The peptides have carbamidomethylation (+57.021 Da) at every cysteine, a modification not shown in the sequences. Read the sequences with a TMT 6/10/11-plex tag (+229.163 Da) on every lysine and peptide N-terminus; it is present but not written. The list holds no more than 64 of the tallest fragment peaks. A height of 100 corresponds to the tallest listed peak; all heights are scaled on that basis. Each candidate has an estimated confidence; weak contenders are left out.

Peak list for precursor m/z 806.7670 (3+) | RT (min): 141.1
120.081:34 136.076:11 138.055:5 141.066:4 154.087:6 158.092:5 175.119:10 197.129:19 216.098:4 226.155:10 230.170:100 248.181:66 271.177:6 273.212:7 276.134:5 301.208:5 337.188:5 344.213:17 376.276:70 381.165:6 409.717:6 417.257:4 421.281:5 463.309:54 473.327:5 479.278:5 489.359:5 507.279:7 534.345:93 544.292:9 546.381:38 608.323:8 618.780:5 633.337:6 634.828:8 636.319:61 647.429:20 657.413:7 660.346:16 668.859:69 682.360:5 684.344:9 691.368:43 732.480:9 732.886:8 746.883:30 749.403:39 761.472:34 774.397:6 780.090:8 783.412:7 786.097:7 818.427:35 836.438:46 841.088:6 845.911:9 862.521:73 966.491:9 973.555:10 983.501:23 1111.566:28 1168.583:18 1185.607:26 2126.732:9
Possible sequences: {"NYELSFQGM[Oxidation]IQTNIASK": 0.90}
Mods: oxidation on M9
Formula: C101[13C]8H174N24[15N]2O33S
Error: +5.2 ppm
Explained intensity: 61%
Bonds covered: 14 of 16
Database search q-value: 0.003
From protein: Zinc finger CCCH-type antiviral protein 1 (ZC3HAV1, Q7Z2W4)
Position in protein: 658-674
Organism: Homo sapiens
Precursor neutral mass: 2417.279 Da
Interpreted peaks: 230.170 tag ion, 534.345 y3, 862.521 y6, 376.276 y1, 636.319 b3, 463.309 y2, 836.438 b5, 749.403 b4, 818.427 b5-H2O, 761.472 y5, 120.081 imm. F, 1111.566 b7, 983.501 b6, 647.429 y4, 1168.583 b8, 344.213 b1, 136.076 imm. Y, 973.555 y7-NH3, 608.323 a3, 507.279 b2, 783.412 y12-NH3(2+), 276.134 internal FQ, 479.278 a2, 216.098 internal TN

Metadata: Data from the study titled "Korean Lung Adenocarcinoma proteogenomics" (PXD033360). This sample is of Homo sapiens origin. The proteins were cleaved with trypsin. The spectra come from Q Exactive, and fragmentation was by HCD.